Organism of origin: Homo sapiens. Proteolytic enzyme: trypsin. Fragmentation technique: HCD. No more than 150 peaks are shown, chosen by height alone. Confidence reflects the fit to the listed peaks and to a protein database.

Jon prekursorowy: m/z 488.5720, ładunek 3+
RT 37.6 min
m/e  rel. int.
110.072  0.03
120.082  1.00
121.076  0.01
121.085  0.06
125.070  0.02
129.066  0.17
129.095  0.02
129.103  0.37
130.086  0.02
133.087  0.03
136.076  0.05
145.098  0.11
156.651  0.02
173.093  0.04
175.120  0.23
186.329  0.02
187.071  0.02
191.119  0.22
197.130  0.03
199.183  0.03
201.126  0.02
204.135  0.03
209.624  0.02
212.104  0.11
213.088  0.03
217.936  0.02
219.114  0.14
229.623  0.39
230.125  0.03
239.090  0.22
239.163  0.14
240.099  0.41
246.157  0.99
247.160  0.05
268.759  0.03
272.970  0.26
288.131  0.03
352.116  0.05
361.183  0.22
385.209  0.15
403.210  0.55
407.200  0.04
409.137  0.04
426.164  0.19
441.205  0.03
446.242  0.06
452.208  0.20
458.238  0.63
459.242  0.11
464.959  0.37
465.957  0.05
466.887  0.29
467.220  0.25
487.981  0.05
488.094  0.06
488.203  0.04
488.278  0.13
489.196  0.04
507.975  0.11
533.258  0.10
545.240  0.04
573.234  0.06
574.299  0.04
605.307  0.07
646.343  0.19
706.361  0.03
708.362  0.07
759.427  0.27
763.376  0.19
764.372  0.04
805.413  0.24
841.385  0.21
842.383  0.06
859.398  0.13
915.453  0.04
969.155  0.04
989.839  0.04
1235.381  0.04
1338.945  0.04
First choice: [Gln->pyro-Glu]-QQEGFKGTFPDAR (prob. 99%)
Modified residues: cyclisation to pyroglutamate on the N-terminus | Chemical formula: C65H94N18O21 | Monoisotopic mass: 1462.6841 Da | Matched intensity: 49% | Bond coverage: 10 of 12 | Protein: Non-POU domain-containing octamer-binding protein (NONO, Q15233) | Position in protein: 366-378 | Species: Homo sapiens | Stretches of unproven order: Q1-Q2, E3-G4
Annotation: imm(F) at 120.08 | y2 at 246.16 | y4 at 458.24 | b2 at 240.10 | y4(2+) at 229.62 | y1 at 175.12 | y3 at 361.18 | b8-H2O at 841.39 | b4 at 426.16 | y7 at 763.38 | b8 at 859.40 | a2 at 212.10 | y4 isotope at 459.24 | y5 at 605.31 | y8(2+) at 446.24 | imm(F) isotope at 121.09 | b8-H2O isotope at 842.38 | b5 at 573.23 | y2 isotope at 247.16 | b3-NH3 at 352.12 | a5 at 545.24 | b4-NH3 at 409.14 | y6 at 706.36 | int(PD) at 213.09 | y4(2+) isotope at 230.13 | int(EG) at 187.07